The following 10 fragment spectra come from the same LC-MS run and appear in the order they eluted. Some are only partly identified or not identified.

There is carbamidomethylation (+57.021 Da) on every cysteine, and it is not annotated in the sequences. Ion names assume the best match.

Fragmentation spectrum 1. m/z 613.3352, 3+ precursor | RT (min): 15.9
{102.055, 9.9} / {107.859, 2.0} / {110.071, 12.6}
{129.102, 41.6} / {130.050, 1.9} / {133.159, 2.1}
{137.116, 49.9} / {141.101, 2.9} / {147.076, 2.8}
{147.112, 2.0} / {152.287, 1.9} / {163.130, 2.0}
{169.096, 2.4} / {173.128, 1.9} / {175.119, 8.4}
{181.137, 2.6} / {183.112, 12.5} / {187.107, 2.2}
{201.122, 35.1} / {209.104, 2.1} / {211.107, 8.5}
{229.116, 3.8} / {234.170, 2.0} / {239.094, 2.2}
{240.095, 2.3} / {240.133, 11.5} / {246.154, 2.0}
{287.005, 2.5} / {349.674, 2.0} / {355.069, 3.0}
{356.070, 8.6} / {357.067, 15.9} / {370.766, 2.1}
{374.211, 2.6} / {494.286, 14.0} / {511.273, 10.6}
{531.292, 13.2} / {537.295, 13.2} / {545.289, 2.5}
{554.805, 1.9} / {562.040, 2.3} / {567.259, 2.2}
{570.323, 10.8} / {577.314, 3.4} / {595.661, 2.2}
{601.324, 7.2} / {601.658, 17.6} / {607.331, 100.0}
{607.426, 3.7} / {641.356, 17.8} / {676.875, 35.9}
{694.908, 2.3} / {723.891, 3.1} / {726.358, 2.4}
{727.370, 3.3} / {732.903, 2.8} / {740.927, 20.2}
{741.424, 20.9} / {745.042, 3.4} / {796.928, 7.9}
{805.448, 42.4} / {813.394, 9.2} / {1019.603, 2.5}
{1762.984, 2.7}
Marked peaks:
y1+	175.119
y2+	246.154
y3+	374.211
y4+	511.273
y6+	726.358
y7+	813.394
y10++	577.314
y11++	641.356
y12++	676.875
y13++	740.927
y13+++	494.286
y14++	805.448
y15+++	570.323
b2+	229.116
b13++	732.903
b14++	796.928
b2-H2O+	211.107
b13-H2O++	723.891
a1+	102.055
a2+	201.122
p-H2O+++	607.331
imm. H	110.071
y13++ 13C	741.424
Proposed peptide: EVEKAKRALSSQHQAR
Certainty: 99%
Other contenders: none found
Error: -4.4 ppm
Bond coverage: 12 of 15
Neutral mass: 1836.984 Da

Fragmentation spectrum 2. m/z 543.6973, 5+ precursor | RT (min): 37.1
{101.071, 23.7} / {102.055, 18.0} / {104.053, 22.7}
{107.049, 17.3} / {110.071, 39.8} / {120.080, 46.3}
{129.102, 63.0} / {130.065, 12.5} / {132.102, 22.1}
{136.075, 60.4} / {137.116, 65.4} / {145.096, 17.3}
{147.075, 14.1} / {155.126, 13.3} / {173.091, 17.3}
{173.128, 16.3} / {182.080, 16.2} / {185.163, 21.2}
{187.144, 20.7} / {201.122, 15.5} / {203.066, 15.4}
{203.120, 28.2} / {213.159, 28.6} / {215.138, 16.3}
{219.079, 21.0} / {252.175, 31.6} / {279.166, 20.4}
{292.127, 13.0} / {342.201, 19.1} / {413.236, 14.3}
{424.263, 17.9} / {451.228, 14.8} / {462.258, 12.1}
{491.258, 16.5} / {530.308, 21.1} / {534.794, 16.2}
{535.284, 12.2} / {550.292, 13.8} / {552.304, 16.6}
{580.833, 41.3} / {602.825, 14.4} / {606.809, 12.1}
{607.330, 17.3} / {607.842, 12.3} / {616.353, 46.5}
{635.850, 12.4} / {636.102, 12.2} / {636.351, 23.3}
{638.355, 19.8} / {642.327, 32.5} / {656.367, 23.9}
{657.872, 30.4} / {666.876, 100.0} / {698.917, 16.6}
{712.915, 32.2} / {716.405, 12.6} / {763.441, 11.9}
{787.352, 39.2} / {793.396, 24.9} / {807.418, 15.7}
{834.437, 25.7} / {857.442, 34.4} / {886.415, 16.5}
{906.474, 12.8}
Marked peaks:
y8++	530.308
y9++	580.833
y10++	616.353
y11++	666.876
y12++	716.405
b4+	451.228
b5+	550.292
b7+	793.396
b10++	606.809
b11++	642.327
y1-H2O+	129.102
y10-NH3++	607.842
y11-H2O++	657.872
int KYQA	491.258
imm. Q	101.071
imm. E	102.055
imm. H	110.071
imm. Y	136.075
Proposed peptide: LAHEVGWKYQAVTATLEEKRKEK
Certainty: 90%
Other contenders: none found
Error: -1.9 ppm
Bond coverage: 9 of 22
Neutral mass: 2713.450 Da

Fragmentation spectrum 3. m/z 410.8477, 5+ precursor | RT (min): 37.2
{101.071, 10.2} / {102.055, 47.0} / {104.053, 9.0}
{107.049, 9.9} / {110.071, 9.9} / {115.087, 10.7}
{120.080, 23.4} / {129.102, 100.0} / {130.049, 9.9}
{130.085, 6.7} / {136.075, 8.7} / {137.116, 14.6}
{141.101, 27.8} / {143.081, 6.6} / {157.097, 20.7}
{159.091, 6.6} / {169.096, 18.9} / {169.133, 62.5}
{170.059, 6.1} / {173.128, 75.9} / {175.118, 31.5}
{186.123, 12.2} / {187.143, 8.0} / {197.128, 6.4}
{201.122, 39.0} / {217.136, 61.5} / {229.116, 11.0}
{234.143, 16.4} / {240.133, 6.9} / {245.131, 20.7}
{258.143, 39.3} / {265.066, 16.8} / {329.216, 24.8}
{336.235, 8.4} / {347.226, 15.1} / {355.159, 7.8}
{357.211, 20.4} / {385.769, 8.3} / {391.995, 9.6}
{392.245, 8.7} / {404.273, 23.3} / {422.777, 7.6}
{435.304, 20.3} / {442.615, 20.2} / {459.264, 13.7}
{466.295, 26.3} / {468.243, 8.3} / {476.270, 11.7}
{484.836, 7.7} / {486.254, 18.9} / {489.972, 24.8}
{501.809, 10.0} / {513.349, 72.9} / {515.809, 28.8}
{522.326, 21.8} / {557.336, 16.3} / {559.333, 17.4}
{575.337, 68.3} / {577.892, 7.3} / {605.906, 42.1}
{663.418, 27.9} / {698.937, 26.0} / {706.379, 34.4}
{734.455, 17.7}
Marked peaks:
y1+	175.118
y5++	336.235
y6++	385.769
y7++	435.304
y8++	484.836
y9++	513.349
y11++	605.906
y11+++	404.273
y12++	663.418
y12+++	442.615
y13++	698.937
y13+++	466.295
y14++	734.455
y14+++	489.972
y15+++	522.326
b2+	201.122
b3+	258.143
b4+	357.211
b5+	486.254
b3-H2O+	240.133
b5-H2O+	468.243
a2+	173.128
a4+	329.216
int AA-CO	115.087
int VG-CO	129.102
int PA-CO	141.101
int AA	143.081
int VG	157.097
int PA	169.096
int GK	186.123
int VE	229.116
int PAAD	355.159
imm. E	102.055
Proposed peptide: TVGVEPAADGKGVVVVIKRR
Certainty: 99%
Other contenders: none found
Error: -1.8 ppm
Bond coverage: 14 of 19
Neutral mass: 2049.202 Da

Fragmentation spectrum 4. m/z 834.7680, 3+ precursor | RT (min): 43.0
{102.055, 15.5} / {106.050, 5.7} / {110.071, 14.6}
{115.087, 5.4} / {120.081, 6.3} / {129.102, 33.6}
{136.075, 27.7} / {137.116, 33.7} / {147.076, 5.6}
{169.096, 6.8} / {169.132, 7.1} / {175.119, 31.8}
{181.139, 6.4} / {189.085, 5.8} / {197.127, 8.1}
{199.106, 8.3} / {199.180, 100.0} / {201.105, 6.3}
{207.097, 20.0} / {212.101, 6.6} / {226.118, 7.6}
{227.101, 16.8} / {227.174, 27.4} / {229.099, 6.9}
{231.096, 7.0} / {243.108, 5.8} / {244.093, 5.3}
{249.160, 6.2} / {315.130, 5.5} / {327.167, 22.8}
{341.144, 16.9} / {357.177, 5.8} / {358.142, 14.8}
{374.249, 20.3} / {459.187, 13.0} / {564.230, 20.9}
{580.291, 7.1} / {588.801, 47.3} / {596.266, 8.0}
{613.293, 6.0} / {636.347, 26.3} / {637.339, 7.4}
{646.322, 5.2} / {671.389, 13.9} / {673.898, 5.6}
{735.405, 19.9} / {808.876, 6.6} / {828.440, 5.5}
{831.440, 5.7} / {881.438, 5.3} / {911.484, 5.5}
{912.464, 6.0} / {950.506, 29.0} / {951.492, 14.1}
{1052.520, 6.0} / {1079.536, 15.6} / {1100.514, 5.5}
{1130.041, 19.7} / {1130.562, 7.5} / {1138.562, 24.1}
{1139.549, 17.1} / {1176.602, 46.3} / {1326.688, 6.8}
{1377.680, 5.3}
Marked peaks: -
Proposed peptide: unassigned
Neutral mass: 2501.282 Da

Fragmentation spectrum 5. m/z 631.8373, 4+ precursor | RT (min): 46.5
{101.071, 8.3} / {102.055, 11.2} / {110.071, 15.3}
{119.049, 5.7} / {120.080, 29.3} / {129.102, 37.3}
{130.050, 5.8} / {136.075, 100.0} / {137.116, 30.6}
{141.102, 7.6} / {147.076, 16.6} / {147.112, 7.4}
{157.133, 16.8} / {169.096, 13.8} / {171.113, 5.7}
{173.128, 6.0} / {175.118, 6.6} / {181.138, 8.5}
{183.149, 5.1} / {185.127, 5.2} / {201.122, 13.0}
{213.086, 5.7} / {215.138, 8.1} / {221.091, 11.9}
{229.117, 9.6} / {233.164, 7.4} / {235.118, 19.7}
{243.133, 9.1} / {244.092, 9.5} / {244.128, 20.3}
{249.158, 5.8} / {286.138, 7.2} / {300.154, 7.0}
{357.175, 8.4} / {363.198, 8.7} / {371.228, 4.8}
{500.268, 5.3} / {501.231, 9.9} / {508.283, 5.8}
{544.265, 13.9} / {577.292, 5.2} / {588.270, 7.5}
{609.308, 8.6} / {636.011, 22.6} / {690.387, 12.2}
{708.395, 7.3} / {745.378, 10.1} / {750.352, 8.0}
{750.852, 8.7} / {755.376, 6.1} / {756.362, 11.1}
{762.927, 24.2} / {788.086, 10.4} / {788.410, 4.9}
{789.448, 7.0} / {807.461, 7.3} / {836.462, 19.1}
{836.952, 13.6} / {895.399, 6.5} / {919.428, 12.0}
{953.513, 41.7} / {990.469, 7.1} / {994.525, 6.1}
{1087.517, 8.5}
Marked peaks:
y1+	175.118
y3+	363.198
y5+	577.292
y7+	745.378
y14++	762.927
y15++	836.462
y17++	953.513
y17+++	636.011
b2+	221.091
y18-NH3++	994.525
int GGE	244.092
int AVD	286.138
int GEL	300.154
int GGEL	357.175
imm. E	102.055
imm. H	110.071
imm. F	120.080
imm. Y	136.075
Proposed peptide: YGGELVPHFPARVKVEPAVDTSR
Certainty: 90%
Other contenders: none found
Error: -1.3 ppm
Bond coverage: 8 of 22
Neutral mass: 2523.320 Da

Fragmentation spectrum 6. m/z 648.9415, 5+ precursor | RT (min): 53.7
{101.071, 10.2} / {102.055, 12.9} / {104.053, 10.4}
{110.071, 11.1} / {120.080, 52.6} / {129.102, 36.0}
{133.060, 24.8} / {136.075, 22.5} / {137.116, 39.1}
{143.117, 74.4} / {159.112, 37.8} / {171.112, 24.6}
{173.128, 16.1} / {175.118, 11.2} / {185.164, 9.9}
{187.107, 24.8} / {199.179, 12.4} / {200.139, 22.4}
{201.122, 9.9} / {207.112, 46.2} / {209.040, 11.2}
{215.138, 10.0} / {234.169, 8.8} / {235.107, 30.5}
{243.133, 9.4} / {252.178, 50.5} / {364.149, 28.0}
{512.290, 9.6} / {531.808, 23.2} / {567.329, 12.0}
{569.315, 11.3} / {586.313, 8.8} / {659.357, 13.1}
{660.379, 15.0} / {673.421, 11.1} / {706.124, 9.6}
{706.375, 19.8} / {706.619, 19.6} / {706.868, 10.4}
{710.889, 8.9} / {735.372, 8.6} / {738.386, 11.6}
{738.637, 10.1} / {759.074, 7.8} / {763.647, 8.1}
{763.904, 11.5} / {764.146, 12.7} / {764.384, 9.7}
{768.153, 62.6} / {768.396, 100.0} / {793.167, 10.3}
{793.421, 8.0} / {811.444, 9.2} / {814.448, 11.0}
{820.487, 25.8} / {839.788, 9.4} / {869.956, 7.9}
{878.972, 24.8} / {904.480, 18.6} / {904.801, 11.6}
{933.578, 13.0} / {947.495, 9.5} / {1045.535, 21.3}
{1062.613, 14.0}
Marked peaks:
y1+	175.118
y9+	1062.613
y9++	531.808
y10++	567.329
y12++	660.379
y20+++	759.074
y22+++	839.788
y24+++	904.480
b2+	171.112
a2+	143.117
imm. Q	101.071
imm. E	102.055
imm. H	110.071
imm. Y	136.075
Proposed peptide: AVTEQGHELSNEERNLLSVAYKNVVGARR selected as M+1
Certainty: 85%
Other contenders: none found
Bond coverage: 8 of 28
Neutral mass: 3239.671 Da (M+1 peak)

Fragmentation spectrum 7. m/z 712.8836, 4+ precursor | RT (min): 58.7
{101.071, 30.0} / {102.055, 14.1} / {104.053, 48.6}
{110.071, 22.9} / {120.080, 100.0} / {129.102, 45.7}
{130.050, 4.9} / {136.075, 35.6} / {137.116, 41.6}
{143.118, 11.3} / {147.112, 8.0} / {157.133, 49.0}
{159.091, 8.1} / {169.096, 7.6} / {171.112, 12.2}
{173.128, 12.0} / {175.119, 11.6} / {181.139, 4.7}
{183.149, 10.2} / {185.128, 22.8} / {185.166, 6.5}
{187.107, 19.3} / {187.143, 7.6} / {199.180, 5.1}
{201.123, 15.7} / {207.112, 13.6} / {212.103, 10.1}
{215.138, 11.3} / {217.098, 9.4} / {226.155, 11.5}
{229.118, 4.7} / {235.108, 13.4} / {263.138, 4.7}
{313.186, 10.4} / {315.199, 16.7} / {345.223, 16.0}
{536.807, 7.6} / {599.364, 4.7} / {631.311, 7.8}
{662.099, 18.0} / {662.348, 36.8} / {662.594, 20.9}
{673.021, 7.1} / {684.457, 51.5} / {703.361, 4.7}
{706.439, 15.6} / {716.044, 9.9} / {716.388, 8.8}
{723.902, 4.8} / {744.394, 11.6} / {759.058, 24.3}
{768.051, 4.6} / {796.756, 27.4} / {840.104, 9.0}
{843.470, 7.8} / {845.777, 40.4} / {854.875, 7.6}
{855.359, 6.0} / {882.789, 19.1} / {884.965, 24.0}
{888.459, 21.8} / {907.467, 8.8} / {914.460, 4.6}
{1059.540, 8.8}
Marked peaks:
y1+	175.119
y3+	345.223
y9++	536.807
y18+++	716.044
y21+++	845.777
b2+	185.128
b3+	313.186
b15++	888.459
b19+++	759.058
b20+++	796.756
a2+	157.133
int KVS	315.199
imm. Q	101.071
imm. E	102.055
imm. M	104.053
imm. F	120.080
Proposed peptide: ALQFLEEVKVSREMDRETLIDVAR selected as M+1
Certainty: 90%
Other contenders: none found
Bond coverage: 8 of 23
Neutral mass: 2847.505 Da (M+1 peak)

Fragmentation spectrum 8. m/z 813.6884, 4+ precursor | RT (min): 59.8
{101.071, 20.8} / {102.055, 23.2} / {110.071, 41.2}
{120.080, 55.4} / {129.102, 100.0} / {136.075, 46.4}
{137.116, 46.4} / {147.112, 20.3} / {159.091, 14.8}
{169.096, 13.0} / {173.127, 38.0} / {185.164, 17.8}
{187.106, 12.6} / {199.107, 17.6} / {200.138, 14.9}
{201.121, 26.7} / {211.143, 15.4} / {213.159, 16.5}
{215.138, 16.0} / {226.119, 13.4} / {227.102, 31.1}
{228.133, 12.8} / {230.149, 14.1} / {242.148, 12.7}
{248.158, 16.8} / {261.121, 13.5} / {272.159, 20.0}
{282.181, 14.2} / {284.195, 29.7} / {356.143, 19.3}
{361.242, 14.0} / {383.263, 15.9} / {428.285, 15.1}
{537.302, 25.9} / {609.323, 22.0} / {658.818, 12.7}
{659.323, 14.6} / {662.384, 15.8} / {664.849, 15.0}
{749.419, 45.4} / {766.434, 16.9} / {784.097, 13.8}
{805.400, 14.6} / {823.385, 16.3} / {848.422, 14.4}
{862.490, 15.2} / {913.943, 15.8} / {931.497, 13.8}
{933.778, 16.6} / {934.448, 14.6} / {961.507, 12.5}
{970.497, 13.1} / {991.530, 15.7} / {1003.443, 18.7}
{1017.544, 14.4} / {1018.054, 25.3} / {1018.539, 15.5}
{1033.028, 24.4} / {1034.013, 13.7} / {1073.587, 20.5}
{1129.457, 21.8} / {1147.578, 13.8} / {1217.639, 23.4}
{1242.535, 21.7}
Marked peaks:
y1+	147.112
y2+	248.158
y3+	361.242
y6+	662.384
y7+	749.419
y8+	862.490
y9+	991.530
y11+	1217.639
y11++	609.323
y20++	1033.028
b2+	230.149
b9+	1073.587
b9++	537.302
b19++	1017.544
y1-H2O+	129.102
int IGG	228.133
int ISA	272.159
int PEE	356.143
imm. Q	101.071
imm. E	102.055
imm. F	120.080
imm. Y	136.075
b19++ 13C	1018.054
Proposed peptide: KTKPYIQVDIGGGQTKTFAPEEISAMVLTK selected as M+1
Certainty: 90%
Other contenders: none found
Bond coverage: 11 of 29
Neutral mass: 3250.724 Da (M+1 peak)

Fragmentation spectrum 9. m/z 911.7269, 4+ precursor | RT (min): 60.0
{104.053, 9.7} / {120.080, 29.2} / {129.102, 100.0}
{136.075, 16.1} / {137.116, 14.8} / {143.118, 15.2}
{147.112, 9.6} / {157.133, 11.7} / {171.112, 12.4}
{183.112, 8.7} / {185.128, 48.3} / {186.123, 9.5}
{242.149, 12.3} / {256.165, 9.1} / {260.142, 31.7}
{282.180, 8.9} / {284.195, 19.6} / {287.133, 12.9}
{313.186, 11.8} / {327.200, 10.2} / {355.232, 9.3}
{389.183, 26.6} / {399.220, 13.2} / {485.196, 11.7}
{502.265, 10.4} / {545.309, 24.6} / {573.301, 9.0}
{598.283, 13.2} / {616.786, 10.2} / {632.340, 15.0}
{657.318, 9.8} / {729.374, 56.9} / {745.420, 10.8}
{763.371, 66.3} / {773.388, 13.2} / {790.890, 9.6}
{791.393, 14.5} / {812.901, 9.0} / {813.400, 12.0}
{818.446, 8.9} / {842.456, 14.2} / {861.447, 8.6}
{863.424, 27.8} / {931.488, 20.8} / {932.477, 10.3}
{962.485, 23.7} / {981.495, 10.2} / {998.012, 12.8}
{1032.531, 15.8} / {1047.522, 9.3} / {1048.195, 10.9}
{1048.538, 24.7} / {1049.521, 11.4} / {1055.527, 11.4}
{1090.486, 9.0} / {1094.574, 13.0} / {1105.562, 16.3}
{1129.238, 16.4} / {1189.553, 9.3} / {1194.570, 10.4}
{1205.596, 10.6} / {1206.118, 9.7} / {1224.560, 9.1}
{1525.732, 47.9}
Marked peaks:
y1+	147.112
y7+	818.446
y9+	1047.522
y10+	1194.570
y13+	1525.732
y13++	763.371
y14++	812.901
y15++	863.424
y17++	962.485
y18++	998.012
y20++	1105.562
y22++	1205.596
y27+++	981.495
y29+++	1048.195
b2+	260.142
b3+	389.183
b4+	502.265
b5+	573.301
b7+	773.388
b9+	1049.521
y1-H2O+	129.102
a5+	545.309
int TNA	287.133
imm. M	104.053
imm. F	120.080
imm. Y	136.075
y14++ 13C	813.400
y29+++ 13C	1048.538
Proposed peptide: MKEIAEAYLGKTVTNAVVTVPAYFNDSQRQATK
Certainty: 98%
Other contenders: none found
Error: +1.9 ppm
Bond coverage: 18 of 32
Neutral mass: 3642.878 Da

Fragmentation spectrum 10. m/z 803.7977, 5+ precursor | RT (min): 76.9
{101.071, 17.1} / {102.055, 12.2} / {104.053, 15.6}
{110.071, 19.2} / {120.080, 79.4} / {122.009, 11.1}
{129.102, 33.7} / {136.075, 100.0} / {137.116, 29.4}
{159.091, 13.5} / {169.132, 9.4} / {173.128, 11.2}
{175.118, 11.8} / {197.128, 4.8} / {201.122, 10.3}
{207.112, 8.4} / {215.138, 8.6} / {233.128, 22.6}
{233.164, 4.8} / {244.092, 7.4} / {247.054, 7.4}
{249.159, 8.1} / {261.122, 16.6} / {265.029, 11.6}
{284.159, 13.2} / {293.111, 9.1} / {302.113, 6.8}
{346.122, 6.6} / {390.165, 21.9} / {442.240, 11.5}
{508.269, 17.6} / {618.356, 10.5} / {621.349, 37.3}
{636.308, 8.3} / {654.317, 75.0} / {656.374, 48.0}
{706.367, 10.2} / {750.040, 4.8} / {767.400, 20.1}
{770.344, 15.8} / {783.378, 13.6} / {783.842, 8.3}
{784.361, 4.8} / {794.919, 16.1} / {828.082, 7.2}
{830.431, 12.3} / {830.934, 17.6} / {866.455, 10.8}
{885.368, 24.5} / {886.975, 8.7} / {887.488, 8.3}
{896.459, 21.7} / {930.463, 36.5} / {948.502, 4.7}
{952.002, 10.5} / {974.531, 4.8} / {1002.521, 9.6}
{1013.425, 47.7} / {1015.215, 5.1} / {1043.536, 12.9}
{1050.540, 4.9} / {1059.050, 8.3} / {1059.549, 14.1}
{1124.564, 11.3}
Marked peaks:
y1+	175.118
y6+	656.374
y14++	794.919
y15++	830.431
y16++	886.975
y19++	1059.050
y19+++	706.367
y20++	1124.564
y20+++	750.040
y22+++	828.082
y19-NH3++	1050.540
imm. Q	101.071
imm. E	102.055
imm. M	104.053
imm. F	120.080
imm. Y	136.075
y15++ 13C	830.934
y19++ 13C	1059.549
Proposed peptide: DGYNYTLSKTEFLSFMNTELAAFTKNQKDPGVLDR selected as M+1
Certainty: 55%
Other contenders: none found
Neutral mass: 4013.952 Da (M+1 peak)

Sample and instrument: Sample: Homo sapiens. Experimental condition: material: cell lysate; method: SILAC, Q Exactive; silac pair: MCF-10A vs MCF-7. Digestion was done with trypsin. Precursor fragmentation: HCD.